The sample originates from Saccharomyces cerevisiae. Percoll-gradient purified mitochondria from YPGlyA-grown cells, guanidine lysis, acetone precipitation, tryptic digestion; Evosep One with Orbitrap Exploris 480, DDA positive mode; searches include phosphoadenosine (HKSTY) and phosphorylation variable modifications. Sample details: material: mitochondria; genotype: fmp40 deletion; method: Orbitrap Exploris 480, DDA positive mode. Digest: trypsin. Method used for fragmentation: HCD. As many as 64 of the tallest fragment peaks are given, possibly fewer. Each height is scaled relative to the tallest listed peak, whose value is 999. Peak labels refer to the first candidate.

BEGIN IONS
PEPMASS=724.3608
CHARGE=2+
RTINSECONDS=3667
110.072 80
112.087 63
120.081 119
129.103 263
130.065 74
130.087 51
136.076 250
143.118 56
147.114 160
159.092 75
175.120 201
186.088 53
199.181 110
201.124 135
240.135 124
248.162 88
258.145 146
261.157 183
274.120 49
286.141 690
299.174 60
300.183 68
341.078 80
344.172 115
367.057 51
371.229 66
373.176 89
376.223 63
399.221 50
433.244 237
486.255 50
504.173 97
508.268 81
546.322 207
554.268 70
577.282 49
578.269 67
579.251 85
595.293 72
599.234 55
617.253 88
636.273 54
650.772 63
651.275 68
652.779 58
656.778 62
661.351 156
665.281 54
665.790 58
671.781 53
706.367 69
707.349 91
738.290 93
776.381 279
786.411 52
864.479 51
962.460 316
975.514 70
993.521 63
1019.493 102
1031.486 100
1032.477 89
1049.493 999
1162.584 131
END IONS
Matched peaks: 147.114 is y1, 248.162 is y2, 376.223 is y3, 433.244 is y4, 546.322 is y5, 661.351 is y6, 776.381 is y7, 962.460 is y8, 1049.493 is y9, 1162.584 is y10, 286.141 is b3, 399.221 is b4, 486.255 is b5, 129.103 is y1-18, 130.087 is y1-17, 1031.486 is y9-18, 1032.477 is y9-17, 258.145 is a3, 371.229 is a4, 186.088 is GQ internal, 201.124 is IS internal, 274.120 is SW internal, 299.174 is LGQ internal, 504.173 is SWDD internal, 159.092 is imm W
Ranked matches:
1) GDLISWDDLGQTK (very strong)
PTMs: none
Monoisotopic mass: 1446.6991 Da
Precursor error: +5.5 ppm
Backbone bonds with an ion: 10 of 12
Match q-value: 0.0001
Measured neutral mass: 1446.707 Da
Order taken from the database: G1-L3